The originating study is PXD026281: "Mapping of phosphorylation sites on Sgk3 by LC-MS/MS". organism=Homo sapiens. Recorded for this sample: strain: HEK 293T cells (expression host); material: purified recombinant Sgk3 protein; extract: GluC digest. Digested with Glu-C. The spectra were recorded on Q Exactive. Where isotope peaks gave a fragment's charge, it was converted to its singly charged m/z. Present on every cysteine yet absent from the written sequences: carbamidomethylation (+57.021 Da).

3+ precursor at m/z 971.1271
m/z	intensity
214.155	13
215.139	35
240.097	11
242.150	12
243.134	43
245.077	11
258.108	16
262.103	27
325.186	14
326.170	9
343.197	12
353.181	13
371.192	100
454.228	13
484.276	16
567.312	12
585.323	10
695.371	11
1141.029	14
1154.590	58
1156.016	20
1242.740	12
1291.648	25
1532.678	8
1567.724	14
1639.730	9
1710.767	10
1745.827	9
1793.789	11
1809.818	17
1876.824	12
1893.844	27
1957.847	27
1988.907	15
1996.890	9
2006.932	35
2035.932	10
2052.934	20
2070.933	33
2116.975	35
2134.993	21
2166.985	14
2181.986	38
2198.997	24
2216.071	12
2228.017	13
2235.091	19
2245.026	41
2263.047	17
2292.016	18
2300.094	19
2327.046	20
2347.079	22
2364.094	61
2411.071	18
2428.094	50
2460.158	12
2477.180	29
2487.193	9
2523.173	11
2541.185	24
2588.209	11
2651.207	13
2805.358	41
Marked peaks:
internal QL-CO 214.155
a2 215.139
internal EQ-H2O 240.097
internal QL 242.150
b2 243.134
y2-NH3 245.077
internal EQ 258.108
y2 262.103
a3 343.197
b3-H2O 353.181
b3 371.192
b4 484.276
b5-H2O 567.312
b5 585.323
b6-H2O 695.371
y10 1154.590
y11 1291.648
y13 1567.724
y15-NH3 1793.789
y16-CH4SO 1893.844
y16 1957.847
y17-CH4SO 2006.932
y17-H2O 2052.934
y17 2070.933
y18-CH4SO 2134.993
y18 2198.997
y19-CH4SO 2263.047
y19 2327.046
y20-CH4SO 2364.094
y20-NH3 2411.071
y20 2428.094
y21-CH4SO 2477.180
b21-CH4SO 2487.193
y21-H2O 2523.173
y21 2541.185
y22-H2O 2651.207
First choice: LEQLTQQLM(ox)QDM(ox)EHPQRQNVAVNE, strong
Elemental formula: C119H195N37O44S2; Calculated monoisotopic mass: 2910.3600 Da; Precursor mass error: -0.2 ppm; Matched intensity: 65%; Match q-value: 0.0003; Protein: Zyxin (ZYX, Q15942); Organism: Homo sapiens; Order taken from the database: L1-E2, M9-D11, M12-E13, P15-V22, N23-E24